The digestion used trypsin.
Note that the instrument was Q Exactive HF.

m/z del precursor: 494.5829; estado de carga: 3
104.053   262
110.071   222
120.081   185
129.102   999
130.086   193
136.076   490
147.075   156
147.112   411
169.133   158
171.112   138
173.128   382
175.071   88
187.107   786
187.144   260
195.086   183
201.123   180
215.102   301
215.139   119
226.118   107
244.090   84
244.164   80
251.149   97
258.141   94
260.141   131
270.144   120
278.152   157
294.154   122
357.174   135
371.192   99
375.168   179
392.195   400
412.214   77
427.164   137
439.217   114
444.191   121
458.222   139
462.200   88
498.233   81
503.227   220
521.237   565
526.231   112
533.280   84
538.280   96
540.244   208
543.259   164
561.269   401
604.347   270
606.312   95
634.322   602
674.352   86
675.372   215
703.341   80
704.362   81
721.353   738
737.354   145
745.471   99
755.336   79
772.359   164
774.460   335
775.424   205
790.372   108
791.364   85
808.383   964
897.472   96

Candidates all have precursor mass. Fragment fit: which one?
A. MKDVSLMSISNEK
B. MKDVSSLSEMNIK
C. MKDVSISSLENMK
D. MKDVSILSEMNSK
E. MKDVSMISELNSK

Option C, MKDVSISSLENMK. Counting the matched b and y ions gives 6 for A, 6 for B, 11 for C, 6 for D and 4 for E.

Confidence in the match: highly likely
Peak annotations: {"imm M": 104.053, "y_1-H2O": 129.102, "y_1-NH3": 130.086, "y_1": 147.112, "b_2": 260.141, "y_2": 278.152, "LEN internal": 357.174, "b_3": 375.168, "y_3": 392.195, "y_4-H2O": 503.227, "y_4": 521.237, "b_5-H2O": 543.259, "b_5": 561.269, "y_5": 634.322, "b_6": 674.352, "y_6-H2O": 703.341, "y_6": 721.353, "y_7-H2O": 790.372, "y_7-NH3": 791.364, "y_7": 808.383}